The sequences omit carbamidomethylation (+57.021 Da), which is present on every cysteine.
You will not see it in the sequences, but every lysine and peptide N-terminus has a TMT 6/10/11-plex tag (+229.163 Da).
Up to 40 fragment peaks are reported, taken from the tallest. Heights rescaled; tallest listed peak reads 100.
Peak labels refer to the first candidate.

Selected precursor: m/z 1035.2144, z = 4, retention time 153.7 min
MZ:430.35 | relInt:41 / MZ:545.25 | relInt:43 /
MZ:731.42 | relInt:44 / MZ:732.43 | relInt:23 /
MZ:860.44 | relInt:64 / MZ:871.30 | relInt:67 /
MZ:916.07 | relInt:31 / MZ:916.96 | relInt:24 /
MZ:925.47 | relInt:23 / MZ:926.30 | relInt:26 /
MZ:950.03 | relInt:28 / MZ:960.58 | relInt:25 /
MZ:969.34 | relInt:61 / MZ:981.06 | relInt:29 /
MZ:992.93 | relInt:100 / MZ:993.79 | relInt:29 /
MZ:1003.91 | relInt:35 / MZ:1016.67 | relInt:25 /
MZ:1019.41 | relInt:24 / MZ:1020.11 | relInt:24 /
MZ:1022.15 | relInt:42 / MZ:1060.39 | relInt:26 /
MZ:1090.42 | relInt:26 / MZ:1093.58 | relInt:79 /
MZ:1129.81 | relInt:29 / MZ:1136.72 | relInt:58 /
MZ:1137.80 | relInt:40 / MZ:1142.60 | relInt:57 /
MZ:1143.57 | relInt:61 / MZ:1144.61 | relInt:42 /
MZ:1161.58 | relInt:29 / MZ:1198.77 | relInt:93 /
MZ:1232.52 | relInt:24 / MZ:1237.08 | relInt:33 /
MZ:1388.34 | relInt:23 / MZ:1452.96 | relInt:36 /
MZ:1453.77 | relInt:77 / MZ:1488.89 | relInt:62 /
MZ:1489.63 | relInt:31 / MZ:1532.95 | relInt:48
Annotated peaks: 430.35 -> y(4), 545.25 -> y(5), 731.42 -> y(6), 860.44 -> y(7), 1161.58 -> y(10), 1232.52 -> y(11), 950.03 -> b(16) 2+, 1237.08 -> b(21) 2+, 1452.96 -> b(24) 2+, 732.43 -> y(6) 13C
Rank 1: SMNGALAFVDTSDCTVM[Oxidation]NIAEHYMASDVEWDPTGR at M+2 (about even); else SM[Oxidation]NGALAFVDTSDCTVMNIAEHYMASDVEWDPTGR at M+2 (less likely)

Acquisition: The sample derives from Homo sapiens. Digestion of the proteins employed trypsin. Instrument and fragmentation method: Orbitrap Fusion Lumos, CID. MS2 resolution: low (0.5 m/z tolerance).